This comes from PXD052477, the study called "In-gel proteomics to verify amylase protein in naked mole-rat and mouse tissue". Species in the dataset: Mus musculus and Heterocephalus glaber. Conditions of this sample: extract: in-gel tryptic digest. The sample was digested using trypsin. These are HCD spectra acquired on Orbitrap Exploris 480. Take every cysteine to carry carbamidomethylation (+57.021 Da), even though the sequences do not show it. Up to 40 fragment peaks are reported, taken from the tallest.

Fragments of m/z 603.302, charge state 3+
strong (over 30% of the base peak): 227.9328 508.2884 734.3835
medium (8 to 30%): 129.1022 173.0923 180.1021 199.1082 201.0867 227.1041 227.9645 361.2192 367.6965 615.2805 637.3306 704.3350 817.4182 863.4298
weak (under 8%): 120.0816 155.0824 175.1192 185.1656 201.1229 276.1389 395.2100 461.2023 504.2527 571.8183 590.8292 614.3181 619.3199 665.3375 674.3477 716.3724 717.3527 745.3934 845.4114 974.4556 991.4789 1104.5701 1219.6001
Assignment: AEIM[Oxidation]KDLQEPEFSVR - 0.99
PTMs: oxidation on M4
Calculated monoisotopic mass: 1806.8822 Da
Share of listed intensity explained: 76%
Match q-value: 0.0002
Taxon: Heterocephalus glaber
Fragment matches: 734.3835 -> y6 | 508.2884 -> y4 | 367.6965 -> y6 2+ | 637.3306 -> y5 | 173.0923 -> a2 | 201.0867 -> b2 | 863.4298 -> y7 | 361.2192 -> y3 | 704.3350 -> b6 | 199.1082 -> internal EP-CO | 227.1041 -> internal EP | 817.4182 -> b7 | 1219.6001 -> y10 | 175.1192 -> y1 | 504.2527 -> internal IM[Oxidation]KD | 461.2023 -> b4 | 716.3724 -> y6-H2O | 991.4789 -> y8 | 717.3527 -> y6-NH3 | 619.3199 -> y5-H2O | 674.3477 -> y11 2+ | 1104.5701 -> y9 | 276.1389 -> internal M[Oxidation]K | 120.0816 -> immonium F | 974.4556 -> y8-NH3 | 665.3375 -> y11-H2O 2+ | 845.4114 -> y7-H2O